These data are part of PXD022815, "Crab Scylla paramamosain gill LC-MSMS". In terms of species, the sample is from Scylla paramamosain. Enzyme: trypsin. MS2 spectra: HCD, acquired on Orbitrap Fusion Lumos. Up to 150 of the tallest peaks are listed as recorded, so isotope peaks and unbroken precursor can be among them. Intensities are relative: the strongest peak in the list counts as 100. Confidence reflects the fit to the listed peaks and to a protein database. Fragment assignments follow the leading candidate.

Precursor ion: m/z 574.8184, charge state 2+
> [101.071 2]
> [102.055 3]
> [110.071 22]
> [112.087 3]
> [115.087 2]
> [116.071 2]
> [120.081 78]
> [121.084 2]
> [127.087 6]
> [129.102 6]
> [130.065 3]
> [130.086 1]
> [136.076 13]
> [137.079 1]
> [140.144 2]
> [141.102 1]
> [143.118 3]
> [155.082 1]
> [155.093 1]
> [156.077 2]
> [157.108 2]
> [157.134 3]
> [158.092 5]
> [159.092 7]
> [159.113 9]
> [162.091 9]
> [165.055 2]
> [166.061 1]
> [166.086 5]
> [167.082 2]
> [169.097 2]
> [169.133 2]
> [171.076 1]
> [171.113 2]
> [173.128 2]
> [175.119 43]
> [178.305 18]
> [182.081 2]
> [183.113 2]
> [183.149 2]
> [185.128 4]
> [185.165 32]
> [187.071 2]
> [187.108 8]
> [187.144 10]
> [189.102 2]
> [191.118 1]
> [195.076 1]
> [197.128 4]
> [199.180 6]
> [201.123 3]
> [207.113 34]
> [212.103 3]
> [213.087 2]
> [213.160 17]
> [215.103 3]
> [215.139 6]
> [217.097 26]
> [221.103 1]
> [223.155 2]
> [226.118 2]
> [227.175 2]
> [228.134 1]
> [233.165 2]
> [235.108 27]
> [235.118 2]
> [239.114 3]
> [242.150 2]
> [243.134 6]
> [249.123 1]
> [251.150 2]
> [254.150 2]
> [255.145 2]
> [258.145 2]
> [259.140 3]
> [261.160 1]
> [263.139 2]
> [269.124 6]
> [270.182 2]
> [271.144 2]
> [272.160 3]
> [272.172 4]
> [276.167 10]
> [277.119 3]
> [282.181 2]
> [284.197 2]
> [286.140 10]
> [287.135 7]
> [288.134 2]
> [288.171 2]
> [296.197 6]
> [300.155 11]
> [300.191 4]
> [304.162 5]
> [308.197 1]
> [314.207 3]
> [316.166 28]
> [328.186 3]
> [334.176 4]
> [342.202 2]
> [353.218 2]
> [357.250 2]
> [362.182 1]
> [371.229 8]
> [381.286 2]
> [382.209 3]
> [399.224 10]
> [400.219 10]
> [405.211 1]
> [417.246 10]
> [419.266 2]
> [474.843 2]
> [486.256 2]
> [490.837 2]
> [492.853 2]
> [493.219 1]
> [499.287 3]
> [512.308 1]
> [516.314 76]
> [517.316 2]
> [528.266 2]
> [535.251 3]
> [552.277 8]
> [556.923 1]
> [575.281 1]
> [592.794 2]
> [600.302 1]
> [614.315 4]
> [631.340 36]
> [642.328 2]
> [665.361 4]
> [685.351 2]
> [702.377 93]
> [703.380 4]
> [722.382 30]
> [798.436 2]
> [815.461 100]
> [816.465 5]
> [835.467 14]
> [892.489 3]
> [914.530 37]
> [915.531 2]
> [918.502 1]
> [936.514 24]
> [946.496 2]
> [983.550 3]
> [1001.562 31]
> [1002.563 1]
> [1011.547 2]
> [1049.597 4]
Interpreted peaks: [(102.06, "Imm-E"), (112.09, "Imm-R-NH3"), (120.08, "Imm-F"), (121.08, "Imm-F isotope"), (157.11, "y(1)-H2O"), (157.13, "int LA-CO"), (158.09, "y(1)-NH3"), (159.11, "int SV-CO"), (169.10, "int SV-H2O"), (175.12, "y(1)"), (185.13, "int LA"), (185.17, "int VL-CO"), (187.07, "int AD"), (187.11, "int SV"), (207.11, "a(2)"), (213.16, "int VL"), (215.10, "int DV"), (215.14, "int LE-CO"), (217.10, "b(2)-H2O"), (235.11, "b(2)"), (243.13, "int LE"), (282.18, "int SVL-H2O"), (284.20, "int VLA"), (286.14, "int ADV"), (287.14, "y(2)-NH3"), (300.16, "int LAD"), (300.19, "int SVL"), (304.16, "y(2)"), (316.17, "b(3)-H2O"), (328.19, "int DVL"), (334.18, "b(3)"), (342.20, "int VLE"), (371.23, "int SVLA"), (399.22, "int VLAD"), (400.22, "y(3)-NH3"), (417.25, "y(3)"), (499.29, "y(4)-NH3"), (516.31, "y(4)"), (517.32, "y(4) isotope"), (614.32, "y(5)-NH3"), (631.34, "y(5)"), (685.35, "y(6)-NH3"), (702.38, "y(6)"), (703.38, "y(6) isotope"), (798.44, "y(7)-NH3"), (815.46, "y(7)"), (816.47, "y(7) isotope"), (914.53, "y(8)"), (915.53, "y(8) isotope"), (983.55, "y(9)-H2O"), (1001.56, "y(9)"), (1002.56, "y(9) isotope")]
Putative peptide: FSVLADVLER (almost certain)
Molecular formula: C52H85N13O16
Monoisotopic mass: 1147.6237 Da
Precursor mass error: -1.3 ppm
Intensity explained: 69%
Bond coverage: 9 of 9
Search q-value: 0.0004
Taxon: Scylla paramamosain
Neutral mass: 1147.622 Da